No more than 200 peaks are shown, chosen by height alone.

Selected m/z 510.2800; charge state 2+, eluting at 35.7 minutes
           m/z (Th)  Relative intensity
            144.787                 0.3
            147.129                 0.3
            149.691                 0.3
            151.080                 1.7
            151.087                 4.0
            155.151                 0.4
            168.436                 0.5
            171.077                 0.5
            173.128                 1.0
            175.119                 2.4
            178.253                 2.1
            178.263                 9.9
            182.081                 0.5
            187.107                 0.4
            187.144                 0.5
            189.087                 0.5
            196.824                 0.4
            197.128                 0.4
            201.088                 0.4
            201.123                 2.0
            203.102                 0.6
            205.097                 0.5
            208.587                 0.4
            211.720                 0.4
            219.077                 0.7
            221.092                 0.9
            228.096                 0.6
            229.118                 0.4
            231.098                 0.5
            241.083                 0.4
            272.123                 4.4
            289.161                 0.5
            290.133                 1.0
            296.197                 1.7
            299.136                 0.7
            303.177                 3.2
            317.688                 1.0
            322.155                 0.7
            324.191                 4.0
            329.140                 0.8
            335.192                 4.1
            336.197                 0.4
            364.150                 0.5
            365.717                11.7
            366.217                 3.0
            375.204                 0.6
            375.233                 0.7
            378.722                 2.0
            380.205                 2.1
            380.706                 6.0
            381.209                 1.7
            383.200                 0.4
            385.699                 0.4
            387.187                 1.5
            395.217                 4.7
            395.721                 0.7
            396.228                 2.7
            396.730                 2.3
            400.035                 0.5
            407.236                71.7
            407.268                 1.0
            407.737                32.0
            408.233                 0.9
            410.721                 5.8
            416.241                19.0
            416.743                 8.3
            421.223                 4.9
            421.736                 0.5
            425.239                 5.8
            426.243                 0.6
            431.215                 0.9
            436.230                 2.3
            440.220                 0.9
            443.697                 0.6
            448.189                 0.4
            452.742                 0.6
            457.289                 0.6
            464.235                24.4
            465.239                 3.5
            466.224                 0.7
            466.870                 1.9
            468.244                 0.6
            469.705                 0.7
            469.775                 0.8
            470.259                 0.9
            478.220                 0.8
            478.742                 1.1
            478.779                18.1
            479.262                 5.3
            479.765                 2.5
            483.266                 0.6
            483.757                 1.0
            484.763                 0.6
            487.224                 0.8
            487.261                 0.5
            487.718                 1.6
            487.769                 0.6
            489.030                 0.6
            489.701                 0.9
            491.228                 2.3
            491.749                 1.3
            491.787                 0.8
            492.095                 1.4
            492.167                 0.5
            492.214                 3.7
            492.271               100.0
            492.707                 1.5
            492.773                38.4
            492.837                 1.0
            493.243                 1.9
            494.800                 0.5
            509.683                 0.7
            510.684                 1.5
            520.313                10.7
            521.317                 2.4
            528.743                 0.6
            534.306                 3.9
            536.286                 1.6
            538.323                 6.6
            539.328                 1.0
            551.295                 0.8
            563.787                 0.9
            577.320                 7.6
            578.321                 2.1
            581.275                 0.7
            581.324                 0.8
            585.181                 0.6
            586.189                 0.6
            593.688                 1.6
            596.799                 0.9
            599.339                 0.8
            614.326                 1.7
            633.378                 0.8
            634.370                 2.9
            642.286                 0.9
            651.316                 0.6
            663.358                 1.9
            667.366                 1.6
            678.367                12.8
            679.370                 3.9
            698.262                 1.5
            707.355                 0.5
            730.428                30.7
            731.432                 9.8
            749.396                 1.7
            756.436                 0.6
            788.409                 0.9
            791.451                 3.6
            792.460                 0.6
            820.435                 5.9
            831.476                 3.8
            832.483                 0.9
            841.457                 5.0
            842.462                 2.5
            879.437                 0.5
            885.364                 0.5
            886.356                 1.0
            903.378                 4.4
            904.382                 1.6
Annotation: 175.119 y1+ | 322.155 y2+ | 421.223 y3+ | 534.306 y4+ | 633.378 y5+ | 730.428 y6+ | 365.717 y6++ | 831.476 y7+ | 416.241 y7++ | 189.087 b2+ | 290.133 b3+ | 387.187 b4+ | 599.339 b6+ | 407.236 y7-H2O++ | 171.077 b2-H2O+ | 272.123 b3-H2O+ | 468.244 b5-H2O+ | 581.324 b6-H2O+ | 366.217 y6++ iso1 | 407.737 y7-H2O++ iso1 | 416.743 y7++ iso1 | 731.432 y6+ iso1 | 832.483 y7+ iso1
Suggested sequence: TSTPVIVM(+15.99)R
Assignment confidence: good
Mods: oxidation on M8; Elemental formula: C43H78N12O14S; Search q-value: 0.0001; Protein's organism: Homo sapiens; Precursor neutral mass: 1018.545 Da

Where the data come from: The sample was taken from Homo sapiens. The sample: material: brain tumor tissue; clinical group: medulloblastoma; extract: HLA class I immunoprecipitation (W6/32). The peptides were analyzed without enzymatic digestion. The spectra come from Orbitrap Fusion Lumos, and fragmentation was by CID.